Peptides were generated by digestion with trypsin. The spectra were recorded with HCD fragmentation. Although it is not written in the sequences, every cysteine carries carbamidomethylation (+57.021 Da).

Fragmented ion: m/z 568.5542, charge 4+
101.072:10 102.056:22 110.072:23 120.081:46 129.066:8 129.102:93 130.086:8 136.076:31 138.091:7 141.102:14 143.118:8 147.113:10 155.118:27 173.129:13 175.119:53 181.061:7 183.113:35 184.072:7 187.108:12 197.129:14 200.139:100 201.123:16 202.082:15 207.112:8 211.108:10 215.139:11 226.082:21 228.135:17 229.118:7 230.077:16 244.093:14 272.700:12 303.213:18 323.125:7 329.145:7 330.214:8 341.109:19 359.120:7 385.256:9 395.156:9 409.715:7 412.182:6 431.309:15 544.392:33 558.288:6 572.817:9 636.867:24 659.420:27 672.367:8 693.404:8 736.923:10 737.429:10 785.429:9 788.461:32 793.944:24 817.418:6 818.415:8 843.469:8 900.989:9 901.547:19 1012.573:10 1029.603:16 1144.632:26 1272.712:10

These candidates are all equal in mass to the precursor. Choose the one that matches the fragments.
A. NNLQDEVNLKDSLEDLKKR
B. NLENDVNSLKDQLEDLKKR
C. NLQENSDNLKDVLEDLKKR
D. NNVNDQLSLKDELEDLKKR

Answer: B, NLENDVNSLKDQLEDLKKR. Count the b and y ions that match: 9 for A, 20 for B, 10 for C and 11 for D.

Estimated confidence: 0.99
Identified fragments: Q immonium at 101.072; E immonium at 102.056; internal-SL-CO at 173.129; y1 at 175.119; internal-SL-H2O at 183.113; internal-NS-H2O at 184.072; a2 at 200.139; internal-SL at 201.123; internal-NS at 202.082; b2-NH3 at 211.108; internal-EN-H2O at 226.082; b2 at 228.135; internal-DL at 229.118; internal-ND at 230.077; internal-EN at 244.093; y4 2+ at 272.700; y2 at 303.213; internal-NDV at 329.145; y5 2+ at 330.214; internal-END-H2O at 341.109; internal-END at 359.120; y3 at 431.309; y4 at 544.392; y9 2+ at 572.817; y10 2+ at 636.867; y5 at 659.420; y11 2+ at 693.404; y12 2+ at 736.923; y12 2+ M+1 at 737.429; y13-NH3 2+ at 785.429; y6 at 788.461; y13 2+ at 793.944; y14 2+ at 843.469; y15 2+ at 900.989; y7 at 901.547; y8-NH3 at 1012.573; y8 at 1029.603; y9 at 1144.632; y10 at 1272.712